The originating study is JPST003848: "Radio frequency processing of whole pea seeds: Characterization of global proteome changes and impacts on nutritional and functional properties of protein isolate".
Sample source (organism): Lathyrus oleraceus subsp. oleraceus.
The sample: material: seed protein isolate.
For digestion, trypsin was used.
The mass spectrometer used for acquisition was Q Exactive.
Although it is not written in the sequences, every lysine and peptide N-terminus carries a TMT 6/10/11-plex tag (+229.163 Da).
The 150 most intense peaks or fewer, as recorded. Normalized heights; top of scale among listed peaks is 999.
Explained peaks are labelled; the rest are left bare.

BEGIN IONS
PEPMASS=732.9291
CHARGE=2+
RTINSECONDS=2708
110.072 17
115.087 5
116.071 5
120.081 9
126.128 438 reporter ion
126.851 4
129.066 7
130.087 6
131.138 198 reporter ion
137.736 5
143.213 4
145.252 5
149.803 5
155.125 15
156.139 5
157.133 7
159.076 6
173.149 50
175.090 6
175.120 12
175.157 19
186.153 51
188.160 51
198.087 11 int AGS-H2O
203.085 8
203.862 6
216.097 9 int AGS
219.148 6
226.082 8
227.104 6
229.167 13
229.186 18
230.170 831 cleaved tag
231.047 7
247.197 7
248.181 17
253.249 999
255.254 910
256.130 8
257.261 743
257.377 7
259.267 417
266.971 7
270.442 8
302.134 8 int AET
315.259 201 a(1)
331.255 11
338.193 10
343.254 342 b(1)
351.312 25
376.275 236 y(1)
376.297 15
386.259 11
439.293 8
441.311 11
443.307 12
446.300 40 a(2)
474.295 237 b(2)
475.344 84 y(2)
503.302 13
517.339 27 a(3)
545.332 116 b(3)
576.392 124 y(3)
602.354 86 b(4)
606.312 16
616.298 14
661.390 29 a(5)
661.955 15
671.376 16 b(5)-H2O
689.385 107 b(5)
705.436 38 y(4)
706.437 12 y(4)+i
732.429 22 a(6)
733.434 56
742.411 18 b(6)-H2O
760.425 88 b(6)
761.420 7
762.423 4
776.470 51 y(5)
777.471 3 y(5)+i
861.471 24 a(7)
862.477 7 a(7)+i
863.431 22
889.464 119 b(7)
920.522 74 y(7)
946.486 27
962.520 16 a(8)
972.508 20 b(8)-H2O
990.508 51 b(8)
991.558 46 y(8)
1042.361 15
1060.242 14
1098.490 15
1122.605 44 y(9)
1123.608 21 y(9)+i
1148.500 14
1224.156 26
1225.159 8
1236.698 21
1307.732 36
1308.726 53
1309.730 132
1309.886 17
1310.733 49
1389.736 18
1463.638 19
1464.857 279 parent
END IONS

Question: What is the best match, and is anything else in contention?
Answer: LMAGSAETVK
Probability correct: 0.99